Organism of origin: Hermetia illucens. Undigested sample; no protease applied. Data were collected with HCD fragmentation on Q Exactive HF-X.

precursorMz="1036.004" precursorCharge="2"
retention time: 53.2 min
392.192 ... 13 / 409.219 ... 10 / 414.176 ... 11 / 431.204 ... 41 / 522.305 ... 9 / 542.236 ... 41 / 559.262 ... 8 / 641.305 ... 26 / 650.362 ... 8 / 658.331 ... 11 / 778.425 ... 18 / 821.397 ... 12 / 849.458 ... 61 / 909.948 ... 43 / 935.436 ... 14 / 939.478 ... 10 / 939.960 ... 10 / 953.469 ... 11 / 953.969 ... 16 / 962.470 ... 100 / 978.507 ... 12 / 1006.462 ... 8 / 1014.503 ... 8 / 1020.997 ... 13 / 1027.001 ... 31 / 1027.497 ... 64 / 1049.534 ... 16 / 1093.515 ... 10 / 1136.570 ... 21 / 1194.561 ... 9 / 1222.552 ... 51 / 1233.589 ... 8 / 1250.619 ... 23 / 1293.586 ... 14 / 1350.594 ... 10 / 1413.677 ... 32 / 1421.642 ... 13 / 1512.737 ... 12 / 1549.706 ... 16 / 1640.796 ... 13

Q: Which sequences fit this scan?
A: [-17.0265]-QYRQVYNSAEAGAQIRSF [near certain, 99%]

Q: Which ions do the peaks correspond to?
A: 392.192 (y3-NH3), 409.219 (y3), 414.176 (b3-NH3), 431.204 (b3), 522.305 (y4), 542.236 (b4-NH3), 559.262 (b4), 641.305 (b5-NH3), 650.362 (y5), 658.331 (b5), 778.425 (y7), 821.397 (b6), 849.458 (y8), 909.948 (b16^2+), 935.436 (b7), 953.469 (b17^2+), 953.969 (b17^2+ isotope), 978.507 (y9), 1027.001 (prec-H2O^2+), 1027.497 (prec-NH3^2+), 1049.534 (y10), 1093.515 (b9), 1136.570 (y11), 1194.561 (a10), 1222.552 (b10), 1233.589 (y12-NH3), 1250.619 (y12), 1293.586 (b11), 1350.594 (b12), 1413.677 (y13), 1421.642 (b13), 1512.737 (y14), 1549.706 (b14), 1640.796 (y15)

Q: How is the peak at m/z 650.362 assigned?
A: m/z 650.362, ion y5, the last 5 residues (QIRSF), charge 1+.

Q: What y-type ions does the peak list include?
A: y3, y4, y5, y7, y8, y9, y10, y11, y12, y13, y14 and y15.

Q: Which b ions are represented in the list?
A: b3, b4, b5, b6, b7, b9, b10, b11, b12, b13, b14, b16 and b17.

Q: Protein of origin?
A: Pupal cuticle protein Edg-78E (HERILL_LOCUS13171, A0A7R8V1E0), residues 17 to 34.